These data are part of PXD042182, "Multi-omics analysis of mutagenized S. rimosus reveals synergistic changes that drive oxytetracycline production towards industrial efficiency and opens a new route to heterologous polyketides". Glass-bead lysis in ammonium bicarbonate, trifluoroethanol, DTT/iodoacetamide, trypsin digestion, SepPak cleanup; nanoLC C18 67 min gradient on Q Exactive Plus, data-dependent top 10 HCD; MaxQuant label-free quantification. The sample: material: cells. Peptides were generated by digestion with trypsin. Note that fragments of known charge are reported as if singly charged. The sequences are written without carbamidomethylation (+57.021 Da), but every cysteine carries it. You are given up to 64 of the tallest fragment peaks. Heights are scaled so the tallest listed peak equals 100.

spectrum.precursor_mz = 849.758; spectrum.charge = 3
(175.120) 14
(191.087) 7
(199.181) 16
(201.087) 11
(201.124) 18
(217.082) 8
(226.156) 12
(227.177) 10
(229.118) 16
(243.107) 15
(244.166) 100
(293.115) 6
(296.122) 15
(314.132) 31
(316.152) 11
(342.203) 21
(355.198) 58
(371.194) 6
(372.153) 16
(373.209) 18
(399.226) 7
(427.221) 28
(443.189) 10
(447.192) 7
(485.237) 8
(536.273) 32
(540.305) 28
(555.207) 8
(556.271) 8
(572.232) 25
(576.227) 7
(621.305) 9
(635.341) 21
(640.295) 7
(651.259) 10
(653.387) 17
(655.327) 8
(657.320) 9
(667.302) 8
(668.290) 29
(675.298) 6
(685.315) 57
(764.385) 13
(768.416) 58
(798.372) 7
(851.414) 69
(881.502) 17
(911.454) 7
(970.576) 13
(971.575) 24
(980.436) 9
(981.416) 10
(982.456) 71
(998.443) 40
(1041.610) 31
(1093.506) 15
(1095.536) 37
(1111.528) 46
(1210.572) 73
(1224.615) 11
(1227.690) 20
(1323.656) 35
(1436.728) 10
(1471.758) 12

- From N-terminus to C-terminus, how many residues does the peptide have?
  Number of residues: 22.

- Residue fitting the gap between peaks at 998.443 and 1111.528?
  The separation is 113.085, consistent with leucine or isoleucine (L/I) at residue mass 113.084.

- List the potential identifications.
  AENQELPSELLIDLMSEVYEPK
Confidence: very high
Lower-ranked matches: none

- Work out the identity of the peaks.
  {"199.181": "int(LL-CO)", "201.087": "b_2", "201.124": "int(ID-CO)", "217.082": "int(SE)", "226.156": "y_2-H2O", "227.177": "int(LL)", "229.118": "int(ID)", "243.107": "int(NQ)", "244.166": "y_2", "293.115": "int(YE)", "316.152": "int(SEV)", "342.203": "int(LID)", "355.198": "y_3-H2O", "371.194": "int(QEL)", "372.153": "int(ENQ)", "373.209": "y_3", "427.221": "int(ELPS)", "443.189": "b_4", "447.192": "int(DLMS)", "485.237": "int(NQEL)", "536.273": "y_4", "540.305": "int(PSELL)", "555.207": "b_5-NH3", "572.232": "b_5", "635.341": "y_5", "653.387": "int(PSELLI)", "657.320": "a_6", "667.302": "b_6-H2O", "668.290": "b_6-NH3", "685.315": "b_6", "764.385": "y_6", "851.414": "y_7", "980.436": "b_9-H2O", "981.416": "b_9-NH3", "982.456": "y_8", "998.443": "b_9", "1095.536": "y_9", "1111.528": "b_10", "1210.572": "y_10", "1224.615": "b_11", "1323.656": "y_11", "1436.728": "y_12"}

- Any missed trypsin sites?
  No missed cleavages.

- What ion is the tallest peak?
  m/z 244.166 is labelled y_2, which refers to the last 2 residues (PK), charge 1+.

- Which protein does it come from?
  Uncharacterized protein (SRIMR7_21585, A0ABY3Z4Q3), residues 738 to 759.

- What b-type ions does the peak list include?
  b2, b4, b5, b6, b9, b10 and b11.